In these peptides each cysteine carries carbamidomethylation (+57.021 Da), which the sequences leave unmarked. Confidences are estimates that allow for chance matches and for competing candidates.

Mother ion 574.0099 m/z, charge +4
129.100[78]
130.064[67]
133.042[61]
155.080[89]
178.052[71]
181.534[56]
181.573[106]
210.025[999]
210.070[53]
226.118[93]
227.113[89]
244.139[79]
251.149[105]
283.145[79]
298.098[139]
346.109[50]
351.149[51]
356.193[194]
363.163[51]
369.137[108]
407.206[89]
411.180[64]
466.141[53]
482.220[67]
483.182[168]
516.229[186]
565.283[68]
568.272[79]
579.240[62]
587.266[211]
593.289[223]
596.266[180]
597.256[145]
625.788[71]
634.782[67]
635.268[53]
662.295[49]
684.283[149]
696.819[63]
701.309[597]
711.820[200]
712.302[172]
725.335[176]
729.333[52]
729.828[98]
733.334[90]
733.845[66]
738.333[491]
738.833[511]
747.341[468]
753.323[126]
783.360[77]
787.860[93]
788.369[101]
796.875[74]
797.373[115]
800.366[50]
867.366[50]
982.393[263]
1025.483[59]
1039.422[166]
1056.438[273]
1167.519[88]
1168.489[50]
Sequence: SRYWCNDGKTPGAVNACHLS - 0.99
Molecular formula: C96H145N31O31S2
Calculated mass: 2292.0164 Da
Cleavages seen: 15 of 19
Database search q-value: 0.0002
Species: Homo sapiens
Observed mass: 2292.010 Da
Peak annotations: y6 701.309 | b13-NH3^2 738.833 | b13-H2O^2 738.333 | b13^2 747.341 | b7 982.393 | b4 593.289 | y5 587.266 | b12^2 711.820 | y3 356.193 | y4 516.229 | b7-NH3^2 483.182 | b8 1039.422 | y6-NH3 684.283 | int CH 298.098 | b5 753.323 | b14^2 isotope 797.373 | int ACH 369.137 | b14-NH3^2 788.369 | b14-H2O^2 787.860 | b3 407.206 | b2-NH3 227.113 | b9 1167.519 | b2 244.139 | y7-NH3 783.360 | b14^2 796.875 | b10^2 634.782 | int ACHL 482.220 | imm C(cam) 133.042 | y10 1025.483 | b6 867.366

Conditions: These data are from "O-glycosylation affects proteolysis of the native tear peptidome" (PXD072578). Sample: Homo sapiens. Endogenous (native) tear fluid peptides were profiled to characterise circulating O-glycopeptides and how O-glycan proximity affects proteolytic cleavage. Tear fluid from two individual donors and one pooled sample was analysed label-free without enzymatic digestion. Sample conditions: material: tear fluid; extract: endogenous peptides (10 kDa filtrate). Peptides analyzed as is, no protease digest. MS/MS on Orbitrap Eclipse, fragmentation by HCD.